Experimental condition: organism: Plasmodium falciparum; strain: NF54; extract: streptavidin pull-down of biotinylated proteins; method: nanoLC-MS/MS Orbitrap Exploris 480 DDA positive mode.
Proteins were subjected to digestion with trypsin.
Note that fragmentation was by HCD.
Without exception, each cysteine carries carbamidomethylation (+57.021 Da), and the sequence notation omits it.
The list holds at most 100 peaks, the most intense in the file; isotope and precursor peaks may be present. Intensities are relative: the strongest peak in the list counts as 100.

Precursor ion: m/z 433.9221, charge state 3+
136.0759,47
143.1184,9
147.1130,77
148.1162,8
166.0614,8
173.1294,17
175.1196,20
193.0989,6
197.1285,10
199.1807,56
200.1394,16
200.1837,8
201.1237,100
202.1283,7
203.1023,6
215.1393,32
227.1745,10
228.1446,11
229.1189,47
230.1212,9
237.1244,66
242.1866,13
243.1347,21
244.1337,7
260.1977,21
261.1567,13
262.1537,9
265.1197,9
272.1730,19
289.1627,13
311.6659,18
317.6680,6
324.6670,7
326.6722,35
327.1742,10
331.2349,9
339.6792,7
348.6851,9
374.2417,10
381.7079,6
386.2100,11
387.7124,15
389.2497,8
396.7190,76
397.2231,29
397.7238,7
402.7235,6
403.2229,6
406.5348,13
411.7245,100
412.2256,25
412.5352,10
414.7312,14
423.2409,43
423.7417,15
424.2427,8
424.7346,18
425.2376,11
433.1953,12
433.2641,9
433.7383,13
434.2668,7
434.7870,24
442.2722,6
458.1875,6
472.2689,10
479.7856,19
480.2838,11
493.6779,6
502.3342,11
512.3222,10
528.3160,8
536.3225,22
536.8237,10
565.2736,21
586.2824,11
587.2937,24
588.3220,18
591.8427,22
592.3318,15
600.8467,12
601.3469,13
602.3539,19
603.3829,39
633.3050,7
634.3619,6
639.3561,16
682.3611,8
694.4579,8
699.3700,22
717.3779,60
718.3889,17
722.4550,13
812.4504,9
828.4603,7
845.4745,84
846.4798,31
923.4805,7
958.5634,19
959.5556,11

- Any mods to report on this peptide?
  No modification to report.

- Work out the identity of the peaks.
  y1 at 147.11, y2 at 260.20, y3 at 331.23, y6 at 717.38, y7 at 845.47, y7++ at 423.24, y8 at 958.56, y8++ at 479.79, y9++ at 536.32, y10++ at 600.85, b2 at 229.12, y2-H2O at 242.19, y6-H2O at 699.37, y7-NH3++ at 414.73, y10-H2O++ at 591.84, y10-NH3++ at 592.33, a2 at 201.12, int EEQA at 458.19, y1 M+1 at 148.12, a2 M+1 at 202.13, b2 M+1 at 230.12, y7++ M+1 at 423.74, y7++ M+2 at 424.24, y8++ M+1 at 480.28, y9++ M+1 at 536.82, y10++ M+1 at 601.35, y7 M+1 at 846.48

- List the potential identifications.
  VELIKEEQALK (very high, 99%)

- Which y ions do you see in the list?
  y1, y2, y3, y6, y7, y8, y9 and y10.

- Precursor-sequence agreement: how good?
  Expected m/z 433.9221; deviation -0.1 ppm.

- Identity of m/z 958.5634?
  m/z 958.5634, ion y8, the last 8 residues (IKEEQALK), charge 1+.

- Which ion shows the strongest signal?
  Peak m/z 201.1237 -> a2: the first 2 residues (VE), charge 1+, minus CO.